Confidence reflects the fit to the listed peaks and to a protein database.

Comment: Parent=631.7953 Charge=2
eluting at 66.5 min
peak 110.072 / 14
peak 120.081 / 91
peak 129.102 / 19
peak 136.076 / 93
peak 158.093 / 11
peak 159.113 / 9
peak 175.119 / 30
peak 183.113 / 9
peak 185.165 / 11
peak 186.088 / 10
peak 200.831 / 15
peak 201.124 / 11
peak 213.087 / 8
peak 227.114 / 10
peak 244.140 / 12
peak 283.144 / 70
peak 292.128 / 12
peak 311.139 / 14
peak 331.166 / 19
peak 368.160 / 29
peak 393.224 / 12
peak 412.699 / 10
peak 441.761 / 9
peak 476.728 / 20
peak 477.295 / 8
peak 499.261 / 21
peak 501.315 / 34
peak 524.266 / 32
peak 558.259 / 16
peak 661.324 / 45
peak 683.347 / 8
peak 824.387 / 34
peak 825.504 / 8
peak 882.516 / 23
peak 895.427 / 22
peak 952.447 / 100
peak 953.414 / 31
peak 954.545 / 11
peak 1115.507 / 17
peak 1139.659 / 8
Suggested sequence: FYGAYHMFAR
Confidence: very strong
Calculated mass: 1261.5702 Da
Mass error: +4.6 ppm
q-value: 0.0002
Measured neutral mass: 1261.576 Da
Order not fixed by the main ion series: F8-A9
Matched peaks:
110.072: imm(H)
120.081: imm(F)
136.076: imm(Y)
158.093: y1-NH3
175.119: y1
283.144: a2
292.128: int(YGA)
311.139: b2
331.166: y5++
368.160: b3
393.224: y3
412.699: y6++
476.728: y8++
524.266: y4
558.259: y9++
661.324: y5
824.387: y6
895.427: y7
952.447: y8
1115.507: y9

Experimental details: Species sampled: Tenebrio molitor. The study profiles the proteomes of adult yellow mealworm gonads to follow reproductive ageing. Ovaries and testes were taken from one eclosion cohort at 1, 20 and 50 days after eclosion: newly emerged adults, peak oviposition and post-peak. Sample details: material: ovary; time: 1 days post-eclosion. Peptides were generated by digestion with trypsin. Spectra were recorded on Q Exactive HF using HCD fragmentation.